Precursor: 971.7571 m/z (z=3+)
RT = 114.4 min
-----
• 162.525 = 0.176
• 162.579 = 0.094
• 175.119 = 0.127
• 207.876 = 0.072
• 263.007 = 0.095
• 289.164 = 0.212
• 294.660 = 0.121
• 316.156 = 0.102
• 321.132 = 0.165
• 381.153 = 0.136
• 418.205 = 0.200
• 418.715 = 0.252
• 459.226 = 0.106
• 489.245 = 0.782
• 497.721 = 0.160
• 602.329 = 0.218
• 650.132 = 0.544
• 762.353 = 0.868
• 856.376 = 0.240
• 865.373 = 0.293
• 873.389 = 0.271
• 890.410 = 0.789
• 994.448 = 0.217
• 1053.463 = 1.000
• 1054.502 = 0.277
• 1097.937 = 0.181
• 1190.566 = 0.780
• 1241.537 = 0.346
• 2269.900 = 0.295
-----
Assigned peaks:
| m/z | ion |
|---|---|
| 175.119 | y1 |
| 289.164 | y2 |
| 316.156 | b5++ |
| 381.153 | b3 |
| 418.205 | y3 |
| 489.245 | y4 |
| 497.721 | b8++ |
| 602.329 | y5 |
| 762.353 | y6 |
| 856.376 | b15-H2O++ |
| 865.373 | b15++ |
| 873.389 | y7-NH3 |
| 890.410 | y7 |
| 994.448 | b8 |
| 1053.463 | y8 |
| 1190.566 | b10-H2O |
| 1241.537 | y10 |
Candidate: NHELHFTDLTFDDSGMYQC(+57.02)IAENR [0.99]
Modifications: carbamidomethylation on C19
Theoretical neutral mass: 2912.2494 Da
Share of listed intensity explained: 74%
Bond coverage: 13 of 23
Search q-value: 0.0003
Protein match: Contactin-1a-like (LOC113067142, A0A6P6MF91)
Residues: 387-410
Precursor neutral mass: 2912.249 Da

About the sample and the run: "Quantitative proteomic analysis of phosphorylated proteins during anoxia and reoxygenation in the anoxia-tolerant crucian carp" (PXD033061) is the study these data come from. organism=Carassius carassius. Sample details: material: brain; extract: phosphopeptides (TiO2 enrichment). The sample was digested using trypsin. The mass spectrometer was Q Exactive.